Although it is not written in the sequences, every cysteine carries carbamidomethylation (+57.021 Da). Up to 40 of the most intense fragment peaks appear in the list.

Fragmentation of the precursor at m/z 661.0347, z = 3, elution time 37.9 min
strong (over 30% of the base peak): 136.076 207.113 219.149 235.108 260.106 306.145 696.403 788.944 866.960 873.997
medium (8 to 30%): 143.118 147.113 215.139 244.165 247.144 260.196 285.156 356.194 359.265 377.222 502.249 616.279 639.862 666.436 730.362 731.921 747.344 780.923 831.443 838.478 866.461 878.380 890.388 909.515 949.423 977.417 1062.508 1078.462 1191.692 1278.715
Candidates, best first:
  YAAVNALSTSSHLGHIVLK | 99%
Modifications: none; Explained intensity: 62%; Backbone bonds with an ion: 12 of 18; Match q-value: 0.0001; Protein: Uncharacterized protein (PSYICH_LOCUS14928, A0A9P0GMS7); Residues: 384-402; Protein's organism: Psylliodes chrysocephalus; Measured neutral mass: 1980.082 Da; Residues the ladder does not order: T9-L13, G14-I16
Peak labels: 136.08 [imm. Y], 147.11 [y(1)], 207.11 [a(2)], 235.11 [b(2)], 260.20 [y(2)], 285.16 [internal-AVN], 306.15 [b(3)], 356.19 [internal-AAVN], 359.27 [y(3)], 639.86 [y(12)++], 666.44 [y(6)], 696.40 [y(13)++], 731.92 [y(14)++], 788.94 [y(15)++], 838.48 [y(16)++], 874.00 [y(17)++], 909.52 [y(18)++], 1191.69 [y(11)], 1278.72 [y(12)]

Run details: Sampled organism(s): Psylliodes chrysocephalus. The sample: material: whole body, adult females (pool of 4). The peptides result from digestion with trypsin. Instrument = Q Exactive; fragmentation = HCD.